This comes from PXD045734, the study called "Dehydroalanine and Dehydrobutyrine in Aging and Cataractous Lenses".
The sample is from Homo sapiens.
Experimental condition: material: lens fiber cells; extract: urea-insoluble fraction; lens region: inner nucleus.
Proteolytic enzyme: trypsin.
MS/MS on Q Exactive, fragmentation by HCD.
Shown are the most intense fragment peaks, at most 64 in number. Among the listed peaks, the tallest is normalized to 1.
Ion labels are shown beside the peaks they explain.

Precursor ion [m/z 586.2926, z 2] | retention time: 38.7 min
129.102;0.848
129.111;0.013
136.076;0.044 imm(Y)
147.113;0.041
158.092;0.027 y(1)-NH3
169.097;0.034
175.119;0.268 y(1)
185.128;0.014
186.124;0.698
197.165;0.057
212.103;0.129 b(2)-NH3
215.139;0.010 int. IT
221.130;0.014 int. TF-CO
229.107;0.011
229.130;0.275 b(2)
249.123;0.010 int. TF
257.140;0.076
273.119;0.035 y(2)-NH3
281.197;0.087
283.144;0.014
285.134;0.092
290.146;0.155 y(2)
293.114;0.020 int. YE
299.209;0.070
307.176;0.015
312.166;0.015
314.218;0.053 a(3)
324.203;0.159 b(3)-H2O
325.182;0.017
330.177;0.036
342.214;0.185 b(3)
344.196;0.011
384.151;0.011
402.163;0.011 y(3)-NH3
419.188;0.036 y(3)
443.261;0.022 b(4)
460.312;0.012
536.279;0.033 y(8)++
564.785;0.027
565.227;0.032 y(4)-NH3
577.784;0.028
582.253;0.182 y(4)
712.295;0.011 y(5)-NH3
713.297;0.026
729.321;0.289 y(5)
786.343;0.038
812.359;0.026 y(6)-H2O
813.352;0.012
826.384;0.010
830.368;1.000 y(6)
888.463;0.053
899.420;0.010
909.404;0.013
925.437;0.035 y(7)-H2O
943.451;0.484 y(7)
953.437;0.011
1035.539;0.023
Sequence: (carb)-GKITFYEDR
Posterior probability: 75%
Also possible: GK(carb)ITFYEDR, probability 15%
The site of the modification is ambiguous.
Precursor neutral mass: 1170.571 Da